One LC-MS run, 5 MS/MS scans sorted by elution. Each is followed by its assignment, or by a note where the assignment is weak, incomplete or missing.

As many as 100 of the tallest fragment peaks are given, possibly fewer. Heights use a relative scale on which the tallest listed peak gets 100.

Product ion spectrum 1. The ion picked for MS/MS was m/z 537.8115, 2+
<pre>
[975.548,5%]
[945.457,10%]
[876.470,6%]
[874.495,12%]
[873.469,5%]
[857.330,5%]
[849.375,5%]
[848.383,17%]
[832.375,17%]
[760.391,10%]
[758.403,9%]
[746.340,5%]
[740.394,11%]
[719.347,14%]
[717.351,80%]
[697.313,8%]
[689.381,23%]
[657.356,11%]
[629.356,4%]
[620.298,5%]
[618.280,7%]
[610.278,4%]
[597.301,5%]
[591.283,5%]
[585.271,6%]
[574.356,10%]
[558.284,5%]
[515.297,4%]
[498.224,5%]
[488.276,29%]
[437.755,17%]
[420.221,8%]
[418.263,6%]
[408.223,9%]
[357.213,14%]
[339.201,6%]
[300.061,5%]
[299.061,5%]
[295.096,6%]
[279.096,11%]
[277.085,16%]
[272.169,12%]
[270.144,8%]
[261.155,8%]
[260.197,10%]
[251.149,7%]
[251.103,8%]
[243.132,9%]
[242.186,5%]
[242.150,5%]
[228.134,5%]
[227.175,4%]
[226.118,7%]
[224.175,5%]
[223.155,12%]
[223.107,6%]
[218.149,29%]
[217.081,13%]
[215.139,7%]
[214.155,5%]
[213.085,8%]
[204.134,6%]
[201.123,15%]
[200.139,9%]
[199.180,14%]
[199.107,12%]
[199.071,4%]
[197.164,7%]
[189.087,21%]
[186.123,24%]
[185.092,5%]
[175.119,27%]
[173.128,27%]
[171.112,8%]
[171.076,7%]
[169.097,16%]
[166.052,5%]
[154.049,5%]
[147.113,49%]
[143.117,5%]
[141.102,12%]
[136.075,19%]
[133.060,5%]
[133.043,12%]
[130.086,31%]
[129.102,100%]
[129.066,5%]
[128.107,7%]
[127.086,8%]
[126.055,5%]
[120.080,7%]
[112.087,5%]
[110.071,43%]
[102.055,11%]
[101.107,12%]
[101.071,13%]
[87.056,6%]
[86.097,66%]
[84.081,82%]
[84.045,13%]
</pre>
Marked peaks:
m/z 147.113: y1 +K
m/z 218.149: y2 +A
m/z 418.263: y4 +TV
m/z 574.356: y6 +GV
m/z 689.381: y7 +D
m/z 874.495: y8 +K(cam)
m/z 437.755: y8(2+)
m/z 975.548: y9 +T
m/z 488.276: y9(2+)
m/z 201.123: b2 +VT
m/z 558.284: b5 +K(cam)DG
m/z 657.356: b6 +V
m/z 758.403: b7 +T
m/z 129.102: y1-H2O
m/z 130.086: y1-NH3
m/z 200.139: y2-H2O
m/z 740.394: b7-H2O
m/z 173.128: a2
m/z 357.213: GVTV internal
m/z 84.081: imm K-NH3
m/z 101.107: imm K
Potential peptides:
1. VTK(cam)DGVTVAK: likely

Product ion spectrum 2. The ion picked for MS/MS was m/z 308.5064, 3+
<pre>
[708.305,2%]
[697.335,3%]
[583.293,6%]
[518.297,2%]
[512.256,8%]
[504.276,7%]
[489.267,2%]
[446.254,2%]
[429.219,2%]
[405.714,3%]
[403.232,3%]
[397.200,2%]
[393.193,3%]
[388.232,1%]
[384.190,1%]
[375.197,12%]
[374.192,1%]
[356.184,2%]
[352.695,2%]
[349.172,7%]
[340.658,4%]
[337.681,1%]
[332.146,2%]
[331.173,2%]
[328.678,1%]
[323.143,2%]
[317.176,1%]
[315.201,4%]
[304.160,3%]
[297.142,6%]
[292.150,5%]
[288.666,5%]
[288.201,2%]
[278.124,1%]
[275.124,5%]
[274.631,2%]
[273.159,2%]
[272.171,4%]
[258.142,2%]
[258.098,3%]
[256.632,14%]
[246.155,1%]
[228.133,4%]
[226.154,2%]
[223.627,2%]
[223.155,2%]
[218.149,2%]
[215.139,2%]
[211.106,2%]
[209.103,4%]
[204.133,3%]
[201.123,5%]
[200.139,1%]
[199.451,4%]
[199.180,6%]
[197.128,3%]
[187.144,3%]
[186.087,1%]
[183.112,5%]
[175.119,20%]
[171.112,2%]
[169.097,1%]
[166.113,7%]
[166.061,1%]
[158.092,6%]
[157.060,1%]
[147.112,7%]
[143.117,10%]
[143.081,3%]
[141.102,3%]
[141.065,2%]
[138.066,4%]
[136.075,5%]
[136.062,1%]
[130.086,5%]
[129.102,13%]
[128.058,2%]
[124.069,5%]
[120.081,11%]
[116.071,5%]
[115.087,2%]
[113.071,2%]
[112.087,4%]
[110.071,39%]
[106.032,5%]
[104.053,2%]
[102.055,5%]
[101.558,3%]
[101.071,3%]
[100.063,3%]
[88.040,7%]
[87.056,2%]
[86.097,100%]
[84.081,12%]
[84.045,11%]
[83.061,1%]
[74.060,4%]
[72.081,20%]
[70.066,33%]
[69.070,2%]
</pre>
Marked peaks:
m/z 175.119: y1 +R
m/z 304.160: y2 +E
m/z 375.197: y3 +A
m/z 512.256: y4 +H
m/z 256.632: y4(2+)
m/z 583.293: y5 +A
m/z 292.150: y5(2+)
m/z 697.335: y6 +N
m/z 349.172: y6(2+)
m/z 405.714: y7(2+) +L
m/z 158.092: y1-NH3
m/z 340.658: y6-NH3(2+)
m/z 397.200: y7-NH3(2+)
m/z 199.180: a2
m/z 186.087: NA internal
m/z 200.139: LN-CO internal
m/z 209.103: AH internal
m/z 228.133: LN internal
m/z 323.143: NAH internal
m/z 84.045: imm E-H2O
m/z 86.097: imm L/I
m/z 87.056: imm N
m/z 102.055: imm E
m/z 110.071: imm H
m/z 112.087: imm R-NH3
Potential peptides:
1. LLNAHAER: confident
Precursor mass error: -1.2 ppm | From protein: Leucine-rich PPR motif-containing protein, mitochondrial (Lrpprc, Q6PB66) | Position in protein: 272-279 | Species: Mus musculus | Residues whose order the peaks leave open: none

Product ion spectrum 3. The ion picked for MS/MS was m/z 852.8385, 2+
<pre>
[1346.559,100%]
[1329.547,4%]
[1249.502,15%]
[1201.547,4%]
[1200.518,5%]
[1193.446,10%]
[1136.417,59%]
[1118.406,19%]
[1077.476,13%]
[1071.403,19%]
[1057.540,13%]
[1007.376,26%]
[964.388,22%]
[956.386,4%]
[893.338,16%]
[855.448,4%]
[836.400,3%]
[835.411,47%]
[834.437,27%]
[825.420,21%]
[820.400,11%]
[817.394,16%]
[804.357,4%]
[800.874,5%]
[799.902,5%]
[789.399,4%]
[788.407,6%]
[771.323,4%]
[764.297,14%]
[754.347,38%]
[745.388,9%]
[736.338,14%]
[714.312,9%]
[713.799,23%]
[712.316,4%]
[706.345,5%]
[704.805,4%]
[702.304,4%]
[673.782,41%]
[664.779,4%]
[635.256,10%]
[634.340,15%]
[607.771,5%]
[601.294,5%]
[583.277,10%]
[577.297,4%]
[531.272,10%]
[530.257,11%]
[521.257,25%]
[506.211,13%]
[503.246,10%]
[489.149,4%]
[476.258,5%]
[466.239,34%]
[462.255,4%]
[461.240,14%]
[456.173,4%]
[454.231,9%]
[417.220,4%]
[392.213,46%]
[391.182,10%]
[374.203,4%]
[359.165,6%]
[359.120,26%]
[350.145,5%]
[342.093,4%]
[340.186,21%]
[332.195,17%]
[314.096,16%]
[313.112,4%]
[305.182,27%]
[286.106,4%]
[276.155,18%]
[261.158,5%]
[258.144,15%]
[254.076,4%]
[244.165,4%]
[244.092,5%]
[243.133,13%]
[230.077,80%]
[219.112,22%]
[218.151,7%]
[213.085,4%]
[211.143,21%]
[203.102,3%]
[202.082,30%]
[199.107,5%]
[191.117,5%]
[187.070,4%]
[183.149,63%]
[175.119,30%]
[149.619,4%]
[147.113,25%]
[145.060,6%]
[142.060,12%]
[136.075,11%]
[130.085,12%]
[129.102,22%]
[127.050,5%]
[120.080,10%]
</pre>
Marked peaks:
m/z 147.113: y1 +K
m/z 276.155: y2 +E
m/z 391.182: y3 +D
m/z 506.211: y4 +D
m/z 635.256: y5 +E
m/z 764.297: y6 +E
m/z 893.338: y7 +E
m/z 1007.376: y8 +N
m/z 1136.417: y9 +E
m/z 1249.502: y10 +I
m/z 1346.559: y11 +P
m/z 673.782: y11(2+)
m/z 230.077: b2 +(cam)-DG
m/z 359.120: b3 +E
m/z 456.173: b4 +P
m/z 129.102: y1-H2O
m/z 130.085: y1-NH3
m/z 258.144: y2-H2O
m/z 1118.406: y9-H2O
m/z 1329.547: y11-NH3
m/z 664.779: y11-H2O(2+)
m/z 145.060: a1
m/z 202.082: a2
m/z 340.186: EPI internal
m/z 454.231: PIEN internal
m/z 489.149: EEDD internal
m/z 712.316: PIENEE internal
Potential peptides:
1. (cam)-DGEPIENEEEDDEK: likely

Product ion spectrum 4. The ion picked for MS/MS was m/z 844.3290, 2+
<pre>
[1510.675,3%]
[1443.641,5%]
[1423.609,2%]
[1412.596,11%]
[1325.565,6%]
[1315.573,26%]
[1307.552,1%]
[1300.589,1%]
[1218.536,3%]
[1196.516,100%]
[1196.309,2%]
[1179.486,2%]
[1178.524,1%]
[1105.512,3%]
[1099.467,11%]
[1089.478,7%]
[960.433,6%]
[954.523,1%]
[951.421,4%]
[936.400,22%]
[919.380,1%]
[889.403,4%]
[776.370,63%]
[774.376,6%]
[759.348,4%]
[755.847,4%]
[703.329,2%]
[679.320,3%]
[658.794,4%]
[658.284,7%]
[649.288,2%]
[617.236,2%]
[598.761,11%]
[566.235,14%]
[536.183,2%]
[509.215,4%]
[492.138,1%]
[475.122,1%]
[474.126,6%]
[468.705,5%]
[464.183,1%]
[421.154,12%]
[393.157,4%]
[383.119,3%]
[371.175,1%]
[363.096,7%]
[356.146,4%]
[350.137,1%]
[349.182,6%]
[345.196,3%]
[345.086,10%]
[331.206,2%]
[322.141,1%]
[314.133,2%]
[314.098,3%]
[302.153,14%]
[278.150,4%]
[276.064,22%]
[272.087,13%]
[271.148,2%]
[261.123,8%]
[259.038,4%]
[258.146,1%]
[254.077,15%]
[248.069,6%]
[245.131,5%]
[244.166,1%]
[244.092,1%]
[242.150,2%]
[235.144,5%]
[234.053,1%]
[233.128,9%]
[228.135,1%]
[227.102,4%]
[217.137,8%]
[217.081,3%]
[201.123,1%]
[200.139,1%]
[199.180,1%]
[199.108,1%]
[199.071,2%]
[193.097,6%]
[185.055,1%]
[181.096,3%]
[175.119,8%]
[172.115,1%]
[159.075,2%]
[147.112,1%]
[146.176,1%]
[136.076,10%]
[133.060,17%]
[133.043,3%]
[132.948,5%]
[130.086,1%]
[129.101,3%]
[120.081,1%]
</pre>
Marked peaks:
m/z 175.119: y1 +R
m/z 349.182: y3 +SS
m/z 509.215: y4 +C(cam)
m/z 566.235: y5 +G
m/z 679.320: y6 +L
m/z 776.370: y7 +P
m/z 936.400: y8 +C(cam)
m/z 468.705: y8(2+)
m/z 1099.467: y9 +Y
m/z 1196.516: y10 +P
m/z 598.761: y10(2+)
m/z 1325.565: y11 +E
m/z 1412.596: y12 +S
m/z 276.064: b2 +N(deam)C(cam)
m/z 363.096: b3 +S
m/z 492.138: b4 +E
m/z 759.348: y7-NH3
m/z 919.380: y8-NH3
m/z 1179.486: y10-NH3
m/z 1307.552: y11-H2O
m/z 259.038: b2-NH3
m/z 345.086: b3-H2O
m/z 474.126: b4-H2O
m/z 248.069: a2
m/z 199.071: SE-H2O internal
m/z 199.108: EP-CO internal
m/z 217.081: SE internal
m/z 227.102: EP internal
m/z 233.128: PY-CO internal
m/z 261.123: PY internal
m/z 314.133: SEP internal
m/z 371.175: C(cam)PL internal
m/z 421.154: PYC(cam) internal
m/z 133.043: imm C(cam)
m/z 136.076: imm Y
Potential peptides:
1. N(deam)C(cam)SEPYC(cam)PLGC(cam)SSR: confident
Precursor mass error: -0.1 ppm | From protein: Tenascin-R (Tnr, Q8BYI9) | Position in protein: 198-211 | Species: Mus musculus | Residues whose order the peaks leave open: N1-C2

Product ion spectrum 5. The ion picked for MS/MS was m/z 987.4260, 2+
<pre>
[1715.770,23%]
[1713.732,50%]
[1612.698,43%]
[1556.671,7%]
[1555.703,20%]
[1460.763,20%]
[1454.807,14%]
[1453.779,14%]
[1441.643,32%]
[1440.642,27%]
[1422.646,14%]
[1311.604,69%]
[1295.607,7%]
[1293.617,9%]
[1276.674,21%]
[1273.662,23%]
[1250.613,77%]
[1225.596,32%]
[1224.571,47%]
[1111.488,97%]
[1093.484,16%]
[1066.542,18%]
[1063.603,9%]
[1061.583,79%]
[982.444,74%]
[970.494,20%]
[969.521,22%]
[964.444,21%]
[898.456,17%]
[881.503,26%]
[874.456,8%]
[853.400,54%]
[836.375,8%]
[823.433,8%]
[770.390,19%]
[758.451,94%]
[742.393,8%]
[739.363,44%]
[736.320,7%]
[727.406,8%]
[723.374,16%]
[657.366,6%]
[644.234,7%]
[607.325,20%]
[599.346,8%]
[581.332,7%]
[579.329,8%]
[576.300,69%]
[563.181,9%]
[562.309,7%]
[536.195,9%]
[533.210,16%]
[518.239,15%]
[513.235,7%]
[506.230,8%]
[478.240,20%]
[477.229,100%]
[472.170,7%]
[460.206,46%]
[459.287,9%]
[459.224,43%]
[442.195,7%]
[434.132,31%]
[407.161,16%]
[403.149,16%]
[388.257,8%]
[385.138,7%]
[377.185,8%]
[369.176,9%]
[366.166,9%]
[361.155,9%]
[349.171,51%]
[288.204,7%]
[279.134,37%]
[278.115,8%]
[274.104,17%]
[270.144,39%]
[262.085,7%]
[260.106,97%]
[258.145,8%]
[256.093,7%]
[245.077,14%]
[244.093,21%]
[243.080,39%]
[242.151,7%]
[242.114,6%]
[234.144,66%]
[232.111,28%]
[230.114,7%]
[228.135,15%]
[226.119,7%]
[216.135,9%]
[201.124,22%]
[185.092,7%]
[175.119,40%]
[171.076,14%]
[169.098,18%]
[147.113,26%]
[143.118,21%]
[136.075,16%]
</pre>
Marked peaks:
m/z 147.113: y1 +K
m/z 234.144: y2 +S
m/z 349.171: y3 +D
m/z 477.229: y4 +Q
m/z 576.300: y5 +V
m/z 739.363: y6 +Y
m/z 853.400: y7 +N
m/z 982.444: y8 +E
m/z 1111.488: y9 +E
m/z 1224.571: y10 +L
m/z 1311.604: y11 +S
m/z 1440.642: y12 +E
m/z 1612.698: y14 +GN(deam)
m/z 1713.732: y15 +T
m/z 260.106: b2 +VC(cam)
m/z 361.155: b3 +T
m/z 533.210: b5 +GN(deam)
m/z 216.135: y2-H2O
m/z 459.224: y4-H2O
m/z 460.206: y4-NH3
m/z 836.375: y7-NH3
m/z 964.444: y8-H2O
m/z 1093.484: y9-H2O
m/z 1422.646: y12-H2O
m/z 644.234: b6-H2O
m/z 232.111: a2
m/z 201.124: SL internal
m/z 228.135: VQ internal
m/z 244.093: EN internal
m/z 245.077: N(deam)E internal
m/z 256.093: TGN(deam)-H2O internal
m/z 262.085: C(cam)T internal
m/z 274.104: TGN(deam) internal
m/z 278.115: NY internal
m/z 403.149: TGN(deam)E internal
m/z 434.132: C(cam)TGN(deam) internal
m/z 536.195: EENY internal
m/z 136.075: imm Y
m/z 1441.643: y12 M+1
Potential peptides:
1. VC(cam)TGN(deam)ESLEENYVQDSK selected as M+1: probable
From protein: Metabotropic glutamate receptor 1 (Grm1, P97772) | Position in protein: 393-409 | Species: Mus musculus | Residues whose order the peaks leave open: V1-C2, G4-N5

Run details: Taxonomy: Mus musculus. Protease: trypsin. Fragmentation by HCD; spectra measured on Q Exactive Plus.